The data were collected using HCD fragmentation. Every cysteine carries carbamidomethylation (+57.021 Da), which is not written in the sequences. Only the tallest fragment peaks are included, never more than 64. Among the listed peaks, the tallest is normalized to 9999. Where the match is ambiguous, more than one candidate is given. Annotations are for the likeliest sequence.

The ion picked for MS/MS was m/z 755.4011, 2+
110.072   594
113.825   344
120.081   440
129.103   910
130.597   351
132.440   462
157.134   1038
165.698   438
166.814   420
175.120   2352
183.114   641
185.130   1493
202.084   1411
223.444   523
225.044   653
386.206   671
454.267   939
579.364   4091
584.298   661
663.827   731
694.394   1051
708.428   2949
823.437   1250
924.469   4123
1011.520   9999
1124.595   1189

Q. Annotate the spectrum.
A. 157.134 a2; 175.120 y1; 185.130 b2; 202.084 int(SN); 386.206 b4; 579.364 y4; 694.394 y5; 823.437 y6; 1011.520 y8; 1124.595 y9

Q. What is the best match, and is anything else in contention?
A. LASNLSTEDYIKR
Certainty: secure

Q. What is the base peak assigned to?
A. The ion at m/z 1011.520 is y8, corresponding to the last 8 residues (STEDYIKR), charge 1+.